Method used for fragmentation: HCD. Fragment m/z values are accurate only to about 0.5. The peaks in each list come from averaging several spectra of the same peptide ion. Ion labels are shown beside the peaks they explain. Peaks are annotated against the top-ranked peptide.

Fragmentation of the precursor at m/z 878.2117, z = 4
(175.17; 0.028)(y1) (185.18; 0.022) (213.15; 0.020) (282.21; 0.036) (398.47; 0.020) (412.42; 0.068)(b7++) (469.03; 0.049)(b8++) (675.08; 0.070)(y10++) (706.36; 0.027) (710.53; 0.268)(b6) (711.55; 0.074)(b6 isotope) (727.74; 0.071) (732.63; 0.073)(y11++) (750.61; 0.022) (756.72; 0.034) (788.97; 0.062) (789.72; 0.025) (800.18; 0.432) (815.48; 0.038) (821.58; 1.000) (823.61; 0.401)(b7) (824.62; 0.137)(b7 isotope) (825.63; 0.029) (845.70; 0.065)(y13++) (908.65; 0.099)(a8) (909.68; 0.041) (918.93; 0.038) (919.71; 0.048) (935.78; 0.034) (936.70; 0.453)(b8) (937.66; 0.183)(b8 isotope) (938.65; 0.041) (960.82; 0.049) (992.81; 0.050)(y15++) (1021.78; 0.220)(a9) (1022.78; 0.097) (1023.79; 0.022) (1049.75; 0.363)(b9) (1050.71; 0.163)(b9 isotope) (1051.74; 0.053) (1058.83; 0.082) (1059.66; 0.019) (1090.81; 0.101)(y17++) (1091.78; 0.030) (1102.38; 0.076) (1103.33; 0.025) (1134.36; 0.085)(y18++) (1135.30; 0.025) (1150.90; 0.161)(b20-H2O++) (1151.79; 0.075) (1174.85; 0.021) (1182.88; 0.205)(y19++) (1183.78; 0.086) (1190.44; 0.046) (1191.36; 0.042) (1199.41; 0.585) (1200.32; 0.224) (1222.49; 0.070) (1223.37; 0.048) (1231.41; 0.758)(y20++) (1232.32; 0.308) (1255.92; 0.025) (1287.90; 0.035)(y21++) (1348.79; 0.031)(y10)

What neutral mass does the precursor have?
Neutral mass: 3508.818 Da; formula: (m/z − 1.00728) × 4.

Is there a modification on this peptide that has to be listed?
Yes, list oxidation on M15.

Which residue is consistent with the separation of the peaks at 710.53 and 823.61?
The distance between the peaks is 113.08, which fits the residue mass of leucine or isoleucine (L/I), 113.08.

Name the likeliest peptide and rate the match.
{"LRDLPDIIIPPSPVM[Oxidation]FPEDRETWNVQLFR": 0.99}

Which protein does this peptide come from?
Phospholipase D alpha 1 (PLD1, Q43270), residues 442 to 470.

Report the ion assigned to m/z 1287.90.
m/z: 1287.90 | Ion: y21++ | Description: the last 21 residues (IPPSPVMFPEDRETWNVQLFR), charge 2+

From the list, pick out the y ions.
y1, y10, y11, y13, y15, y17, y18, y19, y20 and y21.

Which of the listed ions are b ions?
b6, b7, b8 and b9.